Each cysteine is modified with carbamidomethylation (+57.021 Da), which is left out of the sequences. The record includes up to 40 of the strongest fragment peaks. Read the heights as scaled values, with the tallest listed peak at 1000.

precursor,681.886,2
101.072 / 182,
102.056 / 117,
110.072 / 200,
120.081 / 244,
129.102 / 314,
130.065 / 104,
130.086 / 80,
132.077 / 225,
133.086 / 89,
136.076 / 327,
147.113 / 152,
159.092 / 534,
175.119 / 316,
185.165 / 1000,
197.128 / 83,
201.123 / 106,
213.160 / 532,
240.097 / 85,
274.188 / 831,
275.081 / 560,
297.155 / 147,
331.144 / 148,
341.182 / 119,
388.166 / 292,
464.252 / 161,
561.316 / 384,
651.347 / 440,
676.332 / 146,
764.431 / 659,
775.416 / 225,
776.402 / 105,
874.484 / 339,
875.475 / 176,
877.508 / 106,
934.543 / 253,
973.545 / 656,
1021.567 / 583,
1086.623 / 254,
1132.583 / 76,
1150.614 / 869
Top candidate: IVESGIIYVDVR - 99%
Formula: C62H103N15O19
Theoretical neutral mass: 1361.7555 Da
Intensity explained: 49%
Backbone bonds with an ion: 8 of 11
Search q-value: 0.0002
Protein: acireductone dioxygenase (Fe(2+)-requiring) (Tb11.55.0024, Q386Z8)
Residues: 97-108
Taxon: Trypanosoma brucei
Order not shown by the fragments: I1-V2, Y8-D10
Annotated peaks: imm(E) (102.056), imm(Y) (136.076), y1 (175.119), a2 (185.165), b2 (213.160), y2 (274.188), y5 (651.347), y6 (764.431), y7 (877.508), y8 (934.543), y9 (1021.567), y10 (1150.614)

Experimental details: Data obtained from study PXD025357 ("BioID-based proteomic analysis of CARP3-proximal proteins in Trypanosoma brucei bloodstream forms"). The sample analysed here came from Trypanosoma brucei. Sample details: material: cells; time: bloodstream form. Enzymatic digestion was performed using trypsin. The instrument was Q Exactive. These are deconvoluted peaks, so an ion of higher charge, the precursor included, can appear at its 1+ m/z.